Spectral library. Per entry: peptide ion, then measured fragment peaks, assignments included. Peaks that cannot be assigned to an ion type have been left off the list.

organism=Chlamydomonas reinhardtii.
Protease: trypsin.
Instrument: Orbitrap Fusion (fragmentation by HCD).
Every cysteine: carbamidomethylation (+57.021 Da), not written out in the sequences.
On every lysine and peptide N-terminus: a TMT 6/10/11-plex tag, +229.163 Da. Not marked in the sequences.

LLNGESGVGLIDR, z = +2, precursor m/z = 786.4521
175.119 95 y1
230.171 87 intact tag
273.118 14 y2-NH3
315.259 29 a1
343.254 89 b1
386.202 12 y3-NH3
456.338 46 b2
570.378 23 b3
729.424 12 y7
756.446 39 b5
777.449 41 prec-H2O++
777.942 88 prec-NH3++
816.460 39 y8
843.478 17 b6
900.497 39 b7
999.575 34 b8
1002.522 37 y10
1056.582 50 b9
1116.566 70 y11
1169.671 42 b10
1229.651 100 y12
1282.749 15 b11
1397.780 79 b12
Probability correct: 99%

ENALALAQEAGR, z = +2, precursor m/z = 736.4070
175.119 26 y1
230.171 54 intact tag
303.177 33 y3
331.217 14 a1
359.213 34 b1
473.257 24 b2
544.294 31 b3
631.316 16 y6
657.382 42 b4
727.403 34 prec-H2O++
727.896 68 prec-NH3++
728.409 100 b5
744.400 22 y7
815.442 40 y8
841.499 51 b6
912.543 35 b7
928.526 35 y9
999.557 23 y10
1040.597 18 b8
1113.605 57 y11
1169.639 28 b9
1297.687 16 b11
Probability correct: 99%

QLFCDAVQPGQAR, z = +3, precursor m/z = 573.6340
120.081 14 Imm-F
133.043 6 Imm-C(cam)
175.119 11 y1
228.134 3 internal VQ
230.172 4 intact tag
264.648 11 y5++
276.065 12 internal CD
283.139 5 internal QPG
347.102 5 internal CDA
358.229 10 b1
423.131 5 internal FCD
431.238 9 y4
471.314 34 b2
511.264 8 y5-NH3
528.289 100 y5
590.387 3 a3
618.383 41 b3
639.324 16 y6-NH3
656.349 38 y6
755.416 15 y7
778.415 5 b4
826.455 5 y8
893.442 59 b5
936.484 5 a6
941.474 5 y9
964.478 58 b6
1063.549 15 b7
1191.608 3 b8
Probability correct: 99%